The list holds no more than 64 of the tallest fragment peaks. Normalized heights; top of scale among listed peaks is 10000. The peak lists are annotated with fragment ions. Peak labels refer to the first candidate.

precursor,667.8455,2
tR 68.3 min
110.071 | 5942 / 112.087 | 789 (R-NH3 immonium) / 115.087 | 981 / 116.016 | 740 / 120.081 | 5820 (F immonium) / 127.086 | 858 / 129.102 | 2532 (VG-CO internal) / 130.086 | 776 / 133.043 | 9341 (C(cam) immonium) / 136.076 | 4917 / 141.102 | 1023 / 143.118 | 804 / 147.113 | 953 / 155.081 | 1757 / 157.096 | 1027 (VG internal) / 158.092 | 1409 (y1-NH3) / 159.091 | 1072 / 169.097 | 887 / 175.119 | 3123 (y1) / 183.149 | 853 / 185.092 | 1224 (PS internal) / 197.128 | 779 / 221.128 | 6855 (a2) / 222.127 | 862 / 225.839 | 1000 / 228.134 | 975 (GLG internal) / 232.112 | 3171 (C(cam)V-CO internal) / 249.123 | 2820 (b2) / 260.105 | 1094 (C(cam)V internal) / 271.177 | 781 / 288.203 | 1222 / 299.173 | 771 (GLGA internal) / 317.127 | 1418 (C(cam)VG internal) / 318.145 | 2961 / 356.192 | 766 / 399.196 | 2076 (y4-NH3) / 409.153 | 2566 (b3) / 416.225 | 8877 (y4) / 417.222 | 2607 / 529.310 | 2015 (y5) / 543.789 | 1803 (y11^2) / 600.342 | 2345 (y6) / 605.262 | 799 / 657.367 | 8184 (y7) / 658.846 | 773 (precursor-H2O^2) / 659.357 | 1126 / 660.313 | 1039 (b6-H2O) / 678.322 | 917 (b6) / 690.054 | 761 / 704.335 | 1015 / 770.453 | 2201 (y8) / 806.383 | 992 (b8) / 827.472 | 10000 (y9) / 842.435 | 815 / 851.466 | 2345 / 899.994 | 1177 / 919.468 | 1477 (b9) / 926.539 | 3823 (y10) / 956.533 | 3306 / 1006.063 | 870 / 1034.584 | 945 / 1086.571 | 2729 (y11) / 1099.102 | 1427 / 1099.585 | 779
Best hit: TFC(cam)VGLGAIPSGR - 99%
Modifications: carbamidomethylation on C3 | Formula: C58H95N17O17S | Calculated monoisotopic mass: 1333.6813 Da | Backbone bonds with an ion: 9 of 12 | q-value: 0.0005 | Protein: PHD finger protein 10 (PHF10, Q8WUB8) | Protein positions: 460-472 | Species: Homo sapiens | Observed mass: 1333.676 Da | Termini: one end was not made by the enzyme

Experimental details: Organism of origin: Homo sapiens. Conditions of this sample: strain: Expi293F; material: purified recombinant PBAF complex bound to acetylated nucleosome; treatment: DSS cross-linking with ADP-BeF3. The proteins had been digested by trypsin. Note that the data were acquired on Q Exactive with HCD fragmentation.